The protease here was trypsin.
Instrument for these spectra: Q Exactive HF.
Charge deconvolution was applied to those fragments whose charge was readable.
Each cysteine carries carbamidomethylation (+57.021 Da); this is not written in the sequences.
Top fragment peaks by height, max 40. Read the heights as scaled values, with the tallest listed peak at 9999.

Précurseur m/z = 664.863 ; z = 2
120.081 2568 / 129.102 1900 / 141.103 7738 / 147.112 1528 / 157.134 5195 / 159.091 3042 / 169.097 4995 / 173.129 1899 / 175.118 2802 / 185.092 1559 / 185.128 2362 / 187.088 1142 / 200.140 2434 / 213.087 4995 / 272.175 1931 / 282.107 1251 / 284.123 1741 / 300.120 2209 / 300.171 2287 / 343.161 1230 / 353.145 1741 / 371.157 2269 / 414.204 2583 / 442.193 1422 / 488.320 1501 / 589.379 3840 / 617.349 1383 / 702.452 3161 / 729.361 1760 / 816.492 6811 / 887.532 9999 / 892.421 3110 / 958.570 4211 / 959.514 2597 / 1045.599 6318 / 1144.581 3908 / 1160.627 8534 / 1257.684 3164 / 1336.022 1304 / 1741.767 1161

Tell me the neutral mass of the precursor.
Multiplying (m/z − 1.00728) by 2 gives a neutral mass of 1327.711 Da.

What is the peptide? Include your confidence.
APDSAANLTSLLR [very strong]

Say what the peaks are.
887.532: y8, 1160.627: y11, 141.103: a2, 816.492: y7, 1045.599: y10, 169.097: b2, 213.087: int PD, 958.570: y9, 1257.684: y12, 702.452: y6, 175.118: y1, 371.157: b4, 300.120: int PDS, 284.123: b3, 353.145: b4-H2O, 185.092: int PD-CO, 488.320: y4, 442.193: b5, 282.107: int PDS-H2O, 343.161: a4

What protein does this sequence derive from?
Signal recognition particle subunit SRP72 (BJF96_g9578, A0A2J8CPB0), residues 2 to 14.